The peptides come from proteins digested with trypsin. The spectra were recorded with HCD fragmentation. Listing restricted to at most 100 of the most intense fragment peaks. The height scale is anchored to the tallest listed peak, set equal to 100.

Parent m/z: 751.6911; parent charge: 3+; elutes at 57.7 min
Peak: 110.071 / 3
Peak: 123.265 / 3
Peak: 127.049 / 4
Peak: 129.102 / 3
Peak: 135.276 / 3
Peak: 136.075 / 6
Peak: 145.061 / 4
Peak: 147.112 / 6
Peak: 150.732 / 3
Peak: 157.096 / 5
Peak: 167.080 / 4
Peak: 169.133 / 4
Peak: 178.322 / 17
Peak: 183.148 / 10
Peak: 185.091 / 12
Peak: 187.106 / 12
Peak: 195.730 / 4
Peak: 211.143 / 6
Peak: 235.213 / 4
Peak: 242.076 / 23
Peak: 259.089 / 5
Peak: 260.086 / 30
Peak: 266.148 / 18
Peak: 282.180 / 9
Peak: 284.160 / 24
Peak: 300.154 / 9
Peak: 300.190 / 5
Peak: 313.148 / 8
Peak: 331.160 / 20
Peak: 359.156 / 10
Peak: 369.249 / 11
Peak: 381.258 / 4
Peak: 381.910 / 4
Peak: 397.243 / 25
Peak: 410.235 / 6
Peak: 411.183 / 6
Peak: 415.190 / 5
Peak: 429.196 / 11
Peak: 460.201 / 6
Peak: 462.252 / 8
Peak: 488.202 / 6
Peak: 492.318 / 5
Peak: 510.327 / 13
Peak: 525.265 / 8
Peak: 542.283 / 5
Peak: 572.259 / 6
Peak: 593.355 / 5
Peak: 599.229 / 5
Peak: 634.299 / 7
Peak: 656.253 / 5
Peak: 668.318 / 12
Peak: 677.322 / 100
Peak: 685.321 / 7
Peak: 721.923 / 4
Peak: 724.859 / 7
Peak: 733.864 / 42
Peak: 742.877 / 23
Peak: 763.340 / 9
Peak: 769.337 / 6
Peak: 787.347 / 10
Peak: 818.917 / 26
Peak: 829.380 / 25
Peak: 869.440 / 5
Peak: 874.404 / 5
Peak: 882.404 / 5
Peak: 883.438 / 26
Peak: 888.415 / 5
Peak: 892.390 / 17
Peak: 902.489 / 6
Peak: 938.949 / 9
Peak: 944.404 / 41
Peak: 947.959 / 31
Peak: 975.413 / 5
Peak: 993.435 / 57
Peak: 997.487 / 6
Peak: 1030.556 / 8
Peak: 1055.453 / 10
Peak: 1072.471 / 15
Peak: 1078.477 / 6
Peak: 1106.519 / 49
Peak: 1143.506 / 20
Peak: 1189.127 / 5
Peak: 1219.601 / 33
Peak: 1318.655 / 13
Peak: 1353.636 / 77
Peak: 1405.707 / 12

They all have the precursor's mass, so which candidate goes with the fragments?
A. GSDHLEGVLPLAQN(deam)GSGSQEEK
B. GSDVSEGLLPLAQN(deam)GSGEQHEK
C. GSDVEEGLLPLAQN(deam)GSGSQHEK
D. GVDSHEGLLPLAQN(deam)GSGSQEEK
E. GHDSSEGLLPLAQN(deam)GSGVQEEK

GSDVEEGLLPLAQN(deam)GSGSQHEK (C). Matched b and y ion counts: 6 for A, 6 for B, 20 for C, 6 for D and 1 for E.

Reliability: high, 99%
Labelled peaks: {"677.322": "y13++", "1353.636": "y13", "733.864": "y14++", "944.404": "y9", "947.959": "y18++", "260.086": "b3", "818.917": "y16++", "883.438": "y17++", "829.380": "y8", "242.076": "b3-H2O", "331.160": "a4", "1143.506": "y11", "1072.471": "y10", "668.318": "y13-H2O++", "429.196": "int EEGL", "1055.453": "y10-NH3", "183.148": "int LP-CO", "787.347": "b8", "359.156": "b4", "282.180": "int PLA", "938.949": "y18-H2O++", "300.154": "int EGL", "525.265": "int PLAQN(deam)", "724.859": "y14-H2O++", "685.321": "y6", "488.202": "b5", "572.259": "y11++", "769.337": "b8-H2O", "997.487": "b10", "147.112": "y1", "211.143": "int LP", "460.201": "a5", "882.404": "b9-H2O", "599.229": "b6-H2O", "415.190": "y8++", "656.253": "b7-H2O", "145.061": "b2", "127.049": "b2-H2O", "129.102": "y1-H2O", "110.071": "imm(H)"}